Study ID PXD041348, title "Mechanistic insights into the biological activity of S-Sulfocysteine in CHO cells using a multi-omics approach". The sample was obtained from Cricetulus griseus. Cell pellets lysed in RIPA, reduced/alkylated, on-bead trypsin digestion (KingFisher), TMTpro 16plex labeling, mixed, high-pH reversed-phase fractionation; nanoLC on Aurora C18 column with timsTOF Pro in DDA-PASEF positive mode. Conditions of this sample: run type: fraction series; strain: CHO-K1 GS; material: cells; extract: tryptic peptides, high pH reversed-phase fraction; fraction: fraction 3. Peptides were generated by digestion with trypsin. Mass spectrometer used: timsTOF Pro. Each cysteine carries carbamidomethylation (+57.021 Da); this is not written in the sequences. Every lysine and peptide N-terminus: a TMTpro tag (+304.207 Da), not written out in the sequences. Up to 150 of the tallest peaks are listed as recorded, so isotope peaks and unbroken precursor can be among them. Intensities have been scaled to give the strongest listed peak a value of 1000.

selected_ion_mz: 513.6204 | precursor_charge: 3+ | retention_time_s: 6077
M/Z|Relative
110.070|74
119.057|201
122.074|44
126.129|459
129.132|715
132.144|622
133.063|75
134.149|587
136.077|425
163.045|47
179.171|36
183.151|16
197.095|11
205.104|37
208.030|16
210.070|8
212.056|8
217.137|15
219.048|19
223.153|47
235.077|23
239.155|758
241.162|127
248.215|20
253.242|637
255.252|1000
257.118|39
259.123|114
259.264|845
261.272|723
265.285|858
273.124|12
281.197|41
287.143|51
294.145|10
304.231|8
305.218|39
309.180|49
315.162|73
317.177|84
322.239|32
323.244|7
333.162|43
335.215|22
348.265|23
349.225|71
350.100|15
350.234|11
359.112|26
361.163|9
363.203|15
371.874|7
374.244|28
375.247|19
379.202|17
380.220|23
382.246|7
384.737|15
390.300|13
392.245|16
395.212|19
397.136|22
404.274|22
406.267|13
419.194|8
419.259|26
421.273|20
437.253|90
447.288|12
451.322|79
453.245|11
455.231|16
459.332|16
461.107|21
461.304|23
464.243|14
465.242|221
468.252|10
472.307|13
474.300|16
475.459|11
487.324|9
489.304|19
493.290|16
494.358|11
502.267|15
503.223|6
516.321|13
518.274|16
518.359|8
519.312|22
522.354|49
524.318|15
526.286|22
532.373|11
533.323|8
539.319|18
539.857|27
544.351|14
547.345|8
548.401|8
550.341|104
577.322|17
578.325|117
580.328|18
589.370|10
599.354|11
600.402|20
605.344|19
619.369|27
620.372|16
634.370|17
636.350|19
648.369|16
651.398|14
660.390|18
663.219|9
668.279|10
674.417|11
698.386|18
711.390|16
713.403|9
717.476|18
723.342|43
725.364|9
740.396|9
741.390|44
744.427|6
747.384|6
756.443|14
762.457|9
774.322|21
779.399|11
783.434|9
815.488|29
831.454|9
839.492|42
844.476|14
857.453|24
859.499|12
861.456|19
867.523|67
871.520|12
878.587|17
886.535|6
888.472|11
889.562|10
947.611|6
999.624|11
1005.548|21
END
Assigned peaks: 451.32 is y1, 522.35 is y2, 651.40 is y3, 465.24 is b1, 578.33 is b2, 741.39 is b3, 634.37 is y3-NH3, 437.25 is a1, 713.40 is a3, 136.08 is immonium Y, 126.13 is tag reporter, 129.13 is tag reporter, 132.14 is tag reporter, 134.15 is tag reporter
Rank 1: CIYFEAK (prob. 90%)
Calculated monoisotopic mass: 1537.8460 Da; Share of listed intensity explained: 30%; Protein: Ribosome biogenesis protein BRX1 homolog (Brix1, G3HKF6); Organism: Cricetulus griseus; Residues the ladder does not order: none